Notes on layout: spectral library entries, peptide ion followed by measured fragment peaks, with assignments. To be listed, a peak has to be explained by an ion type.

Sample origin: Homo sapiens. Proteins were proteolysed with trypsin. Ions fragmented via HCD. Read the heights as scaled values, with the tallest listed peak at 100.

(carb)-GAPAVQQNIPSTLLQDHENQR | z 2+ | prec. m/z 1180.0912
> 110.071=16 [imm H]
> 175.117=8 [y1]
> 240.134=9 [int(APA)]
> 268.164=31 [int(PAV)]
> 269.123=60 [b3]
> 340.159=69 [b4]
> 396.223=44 [int(PAVQ)]
> 417.219=23 [y3]
> 439.228=32 [b5]
> 470.232=8 [int(VQQN)]
> 524.281=22 [int(PAVQQ)]
> 546.261=11 [y4]
> 638.323=18 [int(PAVQQN)]
> 683.318=100 [y5]
> 926.405=11 [y7]
> 1039.486=15 [y8]
> 1437.706=34 [y12]
> 1438.700=44 [y12 isotope]
> 1550.788=8 [y13]
Posterior probability: 99%